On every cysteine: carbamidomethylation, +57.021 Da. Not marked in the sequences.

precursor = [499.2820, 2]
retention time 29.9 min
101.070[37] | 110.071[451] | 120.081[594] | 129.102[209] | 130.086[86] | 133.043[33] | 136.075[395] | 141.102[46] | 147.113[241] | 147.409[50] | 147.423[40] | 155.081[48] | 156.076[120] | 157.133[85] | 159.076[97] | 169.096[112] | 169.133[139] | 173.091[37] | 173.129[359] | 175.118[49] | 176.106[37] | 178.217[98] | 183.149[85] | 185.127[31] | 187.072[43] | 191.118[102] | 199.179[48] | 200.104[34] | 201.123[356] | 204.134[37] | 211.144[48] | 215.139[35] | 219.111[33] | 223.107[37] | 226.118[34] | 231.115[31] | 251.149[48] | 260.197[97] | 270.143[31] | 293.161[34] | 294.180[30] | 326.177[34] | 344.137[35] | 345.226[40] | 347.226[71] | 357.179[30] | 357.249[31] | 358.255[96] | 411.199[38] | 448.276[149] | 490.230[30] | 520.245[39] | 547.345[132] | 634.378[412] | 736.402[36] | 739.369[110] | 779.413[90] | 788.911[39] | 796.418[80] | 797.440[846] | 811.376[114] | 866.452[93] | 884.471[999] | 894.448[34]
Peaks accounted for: y1-H2O (129.102), y1-NH3 (130.086), Y immonium (136.075), y1 (147.113), a2 (173.129), b2 (201.123), y2 (260.197), y3 (347.226), y4 (448.276), y5 (547.345), y6 (634.378), y7 (797.440), y8 (884.471)
Matches:
#1 ISYSVTSLK (near certain)
Modified residues: none
Formula: C45H76N10O15
Monoisotopic mass: 996.5492 Da
Error: +0.3 ppm
Share of listed intensity explained: 54%
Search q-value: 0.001
Precursor neutral mass: 996.549 Da

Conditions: The sample: run type: standard; material: synthetic tryptic peptide pool. Instrument: Orbitrap Fusion ETD; fragmentation: HCD. No biological sample was used; the peptides were synthesised.